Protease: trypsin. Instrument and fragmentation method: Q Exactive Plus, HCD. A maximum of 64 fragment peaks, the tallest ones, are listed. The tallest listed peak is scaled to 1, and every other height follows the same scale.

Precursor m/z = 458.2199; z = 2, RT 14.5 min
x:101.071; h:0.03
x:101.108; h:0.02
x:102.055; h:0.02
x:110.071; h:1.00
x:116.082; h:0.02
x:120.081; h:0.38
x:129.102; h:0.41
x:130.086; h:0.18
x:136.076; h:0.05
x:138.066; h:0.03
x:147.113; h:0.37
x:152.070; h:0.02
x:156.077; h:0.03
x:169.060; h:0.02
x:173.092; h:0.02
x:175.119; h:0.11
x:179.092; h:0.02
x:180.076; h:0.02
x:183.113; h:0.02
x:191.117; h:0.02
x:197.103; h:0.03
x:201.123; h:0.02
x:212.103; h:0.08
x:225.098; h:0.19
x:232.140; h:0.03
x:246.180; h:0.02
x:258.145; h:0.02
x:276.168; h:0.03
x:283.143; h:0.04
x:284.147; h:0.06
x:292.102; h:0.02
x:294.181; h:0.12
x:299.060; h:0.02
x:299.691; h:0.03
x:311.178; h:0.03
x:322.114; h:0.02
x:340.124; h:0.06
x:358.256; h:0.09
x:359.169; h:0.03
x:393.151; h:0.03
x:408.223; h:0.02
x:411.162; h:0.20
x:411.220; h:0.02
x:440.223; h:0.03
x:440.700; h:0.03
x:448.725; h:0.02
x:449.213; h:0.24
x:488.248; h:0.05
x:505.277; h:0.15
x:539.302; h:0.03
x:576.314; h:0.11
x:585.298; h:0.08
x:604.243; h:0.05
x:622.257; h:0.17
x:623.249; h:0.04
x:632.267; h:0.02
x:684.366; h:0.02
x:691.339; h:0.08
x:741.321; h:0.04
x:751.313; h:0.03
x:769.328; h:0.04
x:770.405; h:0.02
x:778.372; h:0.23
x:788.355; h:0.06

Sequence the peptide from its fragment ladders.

The precursor ion at m/z 458.2199 carries charge 2+, so its neutral mass is 914.425 Da.

y series, read from the C-terminus, starting from water plus a proton (19.018):
y1 147.113: +128.095 = K
y2 294.181: +147.068 = F
y3 408.223: +114.042 = N
y4 505.277: +97.054 = P
y5 576.314: +71.037 = A
y6 691.339: +115.025 = D
y7 778.372: +87.033 = S
From the last y ion to the intact peptide (MH+): 137.06 = H

Reading the b ions from the N-terminus, with a proton (1.007) as the start:
b2 225.098: +224.091 = possibly H + S
b3 340.124: +115.026 = D
b4 411.162: +71.038 = A
b6 622.257: +211.095 = possibly N + P
b7 769.328: +147.071 = F
Beyond the last b ion, up to the whole peptide (MH+, less water): 128.09 = K

The sequence assigned to this spectrum is HSDAPNFK, and its computed mass is 914.425 Da.

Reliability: confident
Peak annotations: 147.113 y(1), 294.181 y(2), 408.223 y(3), 505.277 y(4), 576.314 y(5), 691.339 y(6), 778.372 y(7), 225.098 b(2), 340.124 b(3), 411.162 b(4), 622.257 b(6), 769.328 b(7), 129.102 y(1)-H2O, 130.086 y(1)-NH3, 276.168 y(2)-H2O, 488.248 y(4)-NH3, 322.114 b(3)-H2O, 393.151 b(4)-H2O, 604.243 b(6)-H2O, 751.313 b(7)-H2O, 197.103 a(2), 449.213 precursor-H2O++, 212.103 internal-PN, 359.169 internal-PNF, 101.108 imm. K, 110.071 imm. H, 120.081 imm. F